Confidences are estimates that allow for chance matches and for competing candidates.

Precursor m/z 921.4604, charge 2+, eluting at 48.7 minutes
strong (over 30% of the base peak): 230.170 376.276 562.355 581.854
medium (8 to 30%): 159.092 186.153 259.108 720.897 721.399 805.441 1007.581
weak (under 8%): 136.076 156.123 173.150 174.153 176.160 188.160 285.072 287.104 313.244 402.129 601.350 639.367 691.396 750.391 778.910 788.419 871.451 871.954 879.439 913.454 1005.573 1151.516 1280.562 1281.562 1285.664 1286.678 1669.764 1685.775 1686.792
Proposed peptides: {"(+229.16)-WDYDK(+100.02)NEWK(+229.16)": "fairly high"}
Calculated monoisotopic mass: 1840.9038 Da | Mass error: +1.3 ppm | Bonds covered: 4 of 8 | Protein match: Cytochrome c oxidase subunit 4 isoform 1, mitochondrial (Cox4i1, P19783) | Protein positions: 160-168 | Species: Mus musculus | Stretches of unproven order: W1-K5
Peak labels: 136.076 -> imm(Y) | 159.092 -> imm(W) | 230.170 -> whole tag | 376.276 -> y1 | 562.355 -> y2 | 691.396 -> y3 | 788.419 -> y4-NH3 | 805.441 -> y4 | 1151.516 -> b6 | 1280.562 -> b7 | 1281.562 -> b7 13C

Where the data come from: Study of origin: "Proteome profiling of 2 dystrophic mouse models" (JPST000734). This sample is of Mus musculus origin. The sample: strain: C57BL/6 background; material: tibialis anterior muscle; health: mixed: healthy and Duchenne muscular dystrophy models; time: 80 weeks of age; multiplexed genotypes: wild type, mdx, mdx52 (3 mice each); fraction: IEF fraction 15. Digestion: trypsin. Instrument = Q Exactive; fragmentation = HCD.